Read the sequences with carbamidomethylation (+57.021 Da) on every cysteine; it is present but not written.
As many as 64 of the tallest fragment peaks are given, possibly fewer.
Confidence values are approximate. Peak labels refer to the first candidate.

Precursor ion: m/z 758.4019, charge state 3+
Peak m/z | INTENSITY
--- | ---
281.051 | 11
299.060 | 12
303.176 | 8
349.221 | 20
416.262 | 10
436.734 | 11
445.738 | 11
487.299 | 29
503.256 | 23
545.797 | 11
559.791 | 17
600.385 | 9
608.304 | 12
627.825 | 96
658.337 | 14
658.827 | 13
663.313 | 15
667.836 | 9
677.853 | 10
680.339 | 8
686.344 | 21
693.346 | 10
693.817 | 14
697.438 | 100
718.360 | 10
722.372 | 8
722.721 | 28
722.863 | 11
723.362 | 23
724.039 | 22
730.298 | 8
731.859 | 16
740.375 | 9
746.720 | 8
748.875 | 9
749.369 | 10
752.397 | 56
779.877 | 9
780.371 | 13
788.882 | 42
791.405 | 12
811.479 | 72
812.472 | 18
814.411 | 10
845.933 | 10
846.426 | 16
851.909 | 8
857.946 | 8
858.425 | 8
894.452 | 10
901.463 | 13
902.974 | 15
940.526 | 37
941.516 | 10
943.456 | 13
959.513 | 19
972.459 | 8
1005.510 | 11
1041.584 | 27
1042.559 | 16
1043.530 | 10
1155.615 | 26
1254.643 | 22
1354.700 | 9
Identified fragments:
303.176	y2
349.221	y6 2+
416.262	y3
436.734	b7-H2O 2+
445.738	b7 2+
487.299	y4
503.256	b8 2+
559.791	b9 2+
600.385	y5
608.304	b10-NH3 2+
658.337	b11-H2O 2+
658.827	b11-NH3 2+
663.313	b5
697.438	y6
722.863	b12-H2O 2+
723.362	b12-NH3 2+
731.859	b12 2+
752.397	precursor-H2O 3+
779.877	b13-H2O 2+
780.371	b13-NH3 2+
788.882	b13 2+
791.405	b6
811.479	y7
940.526	y8
1005.510	b8
1041.584	y9
1155.615	y10
Peptide call: FREETKVDLNTENPIALQR
Probability correct: 0.50
Competing matches: FREETKVDLNTENPIAIQR - 0.50
Neutral mass: 2272.184 Da

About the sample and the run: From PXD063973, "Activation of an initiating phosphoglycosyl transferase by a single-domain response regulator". The sample derives from Myxococcus xanthus DK 1622. Recorded for this sample: strain: DK1622 background; material: cells. Enzymatic digestion was performed using trypsin. MS2 spectra: HCD, acquired on Orbitrap Exploris 480.